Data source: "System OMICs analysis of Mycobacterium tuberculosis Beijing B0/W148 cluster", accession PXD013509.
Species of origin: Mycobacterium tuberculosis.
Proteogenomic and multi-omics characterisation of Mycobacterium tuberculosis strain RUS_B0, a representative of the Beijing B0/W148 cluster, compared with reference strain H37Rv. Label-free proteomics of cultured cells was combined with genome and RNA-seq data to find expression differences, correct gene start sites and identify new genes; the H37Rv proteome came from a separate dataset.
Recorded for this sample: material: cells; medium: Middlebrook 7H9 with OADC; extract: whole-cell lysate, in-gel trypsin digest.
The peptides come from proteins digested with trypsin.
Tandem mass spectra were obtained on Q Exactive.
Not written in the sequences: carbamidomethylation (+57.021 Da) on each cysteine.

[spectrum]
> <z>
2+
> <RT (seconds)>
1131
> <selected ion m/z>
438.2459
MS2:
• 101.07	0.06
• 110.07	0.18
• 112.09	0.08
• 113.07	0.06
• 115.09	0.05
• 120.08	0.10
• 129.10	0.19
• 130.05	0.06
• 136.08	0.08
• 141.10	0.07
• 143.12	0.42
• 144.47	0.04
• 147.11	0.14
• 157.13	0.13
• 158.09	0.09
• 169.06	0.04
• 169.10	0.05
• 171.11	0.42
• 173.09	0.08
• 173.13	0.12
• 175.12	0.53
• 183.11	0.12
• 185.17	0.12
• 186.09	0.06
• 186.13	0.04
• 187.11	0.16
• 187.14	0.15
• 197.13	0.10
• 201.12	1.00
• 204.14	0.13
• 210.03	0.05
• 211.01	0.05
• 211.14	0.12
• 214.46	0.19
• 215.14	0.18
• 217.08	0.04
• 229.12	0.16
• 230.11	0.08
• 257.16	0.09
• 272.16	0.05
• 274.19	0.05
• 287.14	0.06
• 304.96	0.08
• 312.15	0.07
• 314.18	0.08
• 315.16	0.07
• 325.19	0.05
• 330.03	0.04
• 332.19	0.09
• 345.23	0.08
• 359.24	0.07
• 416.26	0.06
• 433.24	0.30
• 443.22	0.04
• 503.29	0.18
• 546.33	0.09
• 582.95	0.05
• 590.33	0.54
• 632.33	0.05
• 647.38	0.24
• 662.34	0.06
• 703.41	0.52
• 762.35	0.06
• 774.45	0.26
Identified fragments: 101.07 immonium Q; 129.10 y_1-H2O; 147.11 y_1; 186.13 y_2-H2O; 187.11 y_2-NH3; 201.12 a_2; 204.14 y_2; 229.12 b_2; 287.14 internal TQG; 312.15 b_3-H2O; 314.18 y_3-H2O; 315.16 y_3-NH3; 332.19 y_3; 433.24 y_4; 546.33 y_5; 647.38 y_6
Ranked matches:
* DLTITQGK 99%
Modifications: none; Formula: C37H66N10O14; Calculated mass: 874.4760 Da; Matched intensity: 32%; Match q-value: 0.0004; Protein match: Uncharacterized protein Rv2716 (Rv2716, P9WL43); Protein positions: 192-199; Protein's organism: Mycobacterium tuberculosis; Measured neutral mass: 874.477 Da; Stretches of unproven order: D1-L2
Likely co-fragmented peptide: VALSSAAVR/2 at m/z 437.26, with 171.11 b_2; 175.12 y_1; 274.19 y_2; 345.23 y_3; 416.26 y_4; 590.33 y_6; 774.45 y_8